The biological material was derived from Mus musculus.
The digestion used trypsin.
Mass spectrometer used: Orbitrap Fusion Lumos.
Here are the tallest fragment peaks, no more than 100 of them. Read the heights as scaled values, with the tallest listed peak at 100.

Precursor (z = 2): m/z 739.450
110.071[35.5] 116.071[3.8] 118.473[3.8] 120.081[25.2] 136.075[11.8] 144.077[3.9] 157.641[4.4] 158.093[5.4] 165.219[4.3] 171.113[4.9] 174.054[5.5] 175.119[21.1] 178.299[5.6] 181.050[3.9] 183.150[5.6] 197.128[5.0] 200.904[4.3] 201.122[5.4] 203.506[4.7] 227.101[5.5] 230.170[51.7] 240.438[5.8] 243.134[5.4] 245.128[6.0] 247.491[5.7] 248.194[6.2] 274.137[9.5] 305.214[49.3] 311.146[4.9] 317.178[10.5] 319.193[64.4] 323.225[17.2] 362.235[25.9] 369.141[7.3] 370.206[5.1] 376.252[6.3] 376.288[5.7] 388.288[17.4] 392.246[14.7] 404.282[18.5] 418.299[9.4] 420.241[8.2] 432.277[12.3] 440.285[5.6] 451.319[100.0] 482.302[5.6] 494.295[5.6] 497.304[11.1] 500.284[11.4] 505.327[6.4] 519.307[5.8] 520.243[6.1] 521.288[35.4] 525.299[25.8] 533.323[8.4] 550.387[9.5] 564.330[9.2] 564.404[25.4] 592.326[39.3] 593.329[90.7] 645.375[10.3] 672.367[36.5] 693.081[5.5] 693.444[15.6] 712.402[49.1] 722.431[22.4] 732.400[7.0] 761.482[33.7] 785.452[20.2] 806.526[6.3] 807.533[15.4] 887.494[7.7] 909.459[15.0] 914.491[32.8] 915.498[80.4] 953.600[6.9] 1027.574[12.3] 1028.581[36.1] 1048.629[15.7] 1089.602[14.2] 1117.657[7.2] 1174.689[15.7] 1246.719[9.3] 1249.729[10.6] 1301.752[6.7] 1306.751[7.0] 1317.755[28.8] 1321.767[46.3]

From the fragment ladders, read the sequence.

The precursor's neutral mass is 1476.885 Da, given m/z 739.450 and charge 2+.

The y ions, taken from the C-terminus, build up from water plus a proton (19.018):
y1 451.319: +432.301 = K(+304.21)
y2 564.404: +113.085 = L/I
y3 693.444: +129.040 = E
y4 806.526: +113.082 = L/I
y5 953.600: +147.074 = F
From the last y ion to the intact peptide (MH+): 524.29 = a gap, perhaps G + Y, after taking off the terminal +304.21

The b ladder begins at 1.007 (a proton) and is read from the N-terminus:
b1 362.235: +361.228 = G with the terminal +304.21
b2 525.299: +163.064 = Y
b3 672.367: +147.068 = F
b4 785.452: +113.085 = L/I
b5 914.491: +129.039 = E
b6 1027.574: +113.083 = L/I
Subtract the last b ion from the whole peptide (MH+, less water): 432.31 = K(+304.21)

Peptide: [+304.2071]-GYFLEIK[+304.2071] | calculated mass: 1476.884 Da. The steps do not tell L from I, so the letters chosen there are not shown by the ladders.

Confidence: very high
Assigned peaks:
| m/z | ion |
|---|---|
| 451.32 | y1 |
| 305.21 | whole tag |
| 672.37 | b3 |
| 914.49 | b5 |
| 362.24 | b1 |
| 525.30 | b2 |
| 564.40 | y2 |
| 120.08 | imm F |
| 785.45 | b4 |
| 693.44 | y3 |
| 1027.57 | b6 |
| 136.08 | imm Y |
| 497.30 | a2 |
| 953.60 | y5 |
| 806.53 | y4 |